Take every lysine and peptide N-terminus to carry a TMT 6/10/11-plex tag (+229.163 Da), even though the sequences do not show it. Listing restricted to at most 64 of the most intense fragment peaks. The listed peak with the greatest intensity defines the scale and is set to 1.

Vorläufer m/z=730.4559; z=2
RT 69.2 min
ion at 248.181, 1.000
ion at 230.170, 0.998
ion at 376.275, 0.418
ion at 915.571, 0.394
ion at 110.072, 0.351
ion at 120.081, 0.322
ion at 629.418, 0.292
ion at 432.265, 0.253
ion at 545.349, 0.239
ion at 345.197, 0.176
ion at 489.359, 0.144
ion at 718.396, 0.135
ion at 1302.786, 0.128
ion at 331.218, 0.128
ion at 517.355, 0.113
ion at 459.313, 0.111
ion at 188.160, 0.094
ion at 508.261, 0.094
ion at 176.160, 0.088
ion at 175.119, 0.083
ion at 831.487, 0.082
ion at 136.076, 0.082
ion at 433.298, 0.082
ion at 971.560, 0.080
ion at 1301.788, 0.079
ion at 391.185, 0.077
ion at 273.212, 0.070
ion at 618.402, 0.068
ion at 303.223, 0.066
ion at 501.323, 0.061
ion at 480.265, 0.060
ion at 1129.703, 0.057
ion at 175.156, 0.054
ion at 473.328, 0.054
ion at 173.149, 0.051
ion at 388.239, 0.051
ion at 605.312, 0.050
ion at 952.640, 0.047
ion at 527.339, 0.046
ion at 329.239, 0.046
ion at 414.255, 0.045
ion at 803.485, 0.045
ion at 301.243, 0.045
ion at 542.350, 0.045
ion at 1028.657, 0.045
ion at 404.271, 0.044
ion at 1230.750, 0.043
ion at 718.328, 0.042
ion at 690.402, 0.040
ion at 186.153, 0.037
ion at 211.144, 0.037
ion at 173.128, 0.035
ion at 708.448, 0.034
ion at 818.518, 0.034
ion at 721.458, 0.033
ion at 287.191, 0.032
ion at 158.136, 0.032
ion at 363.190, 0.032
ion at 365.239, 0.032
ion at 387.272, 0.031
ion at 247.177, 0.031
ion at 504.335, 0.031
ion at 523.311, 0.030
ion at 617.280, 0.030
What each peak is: intact tag at 230.170 | a(1) at 303.223 | b(1) at 331.218 | y(1) at 376.275 | a(2) at 404.271 | b(2)-18 at 414.255 | b(2) at 432.265 | y(2) at 489.359 | a(3) at 517.355 | b(3)-18 at 527.339 | b(3) at 545.349 | y(3) at 618.402 | precursor-18(2+) at 721.458 | y(5) at 818.518 | y(6) at 915.571 | b(7) at 971.560 | y(7) at 1028.657 | y(8) at 1129.703
Best match: TTLPSLELK, probability 0.99
Modifications: only the fixed ones | Elemental formula: C61[13C]8H120N12[15N]2O19 | Share of listed intensity explained: 42% | Bonds covered: 7 of 8 | Neutral mass: 1458.897 Da | Order not fixed by the main ion series: S5-L6
Apparently also in the isolation window: DYPLIPVGK [z=2] - y(2) at 433.298 | b(2) at 508.261 | b(3) at 605.312 | y(4) at 629.418 | b(4) at 718.396 | b(5) at 831.487 | y(7) at 952.640

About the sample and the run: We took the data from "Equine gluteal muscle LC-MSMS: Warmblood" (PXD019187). Material from Equus caballus was analysed. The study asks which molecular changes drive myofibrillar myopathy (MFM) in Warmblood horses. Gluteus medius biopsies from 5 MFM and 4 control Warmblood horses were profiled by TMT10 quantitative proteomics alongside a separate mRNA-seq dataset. Protein cleavage by trypsin. Measured on Q Exactive HF.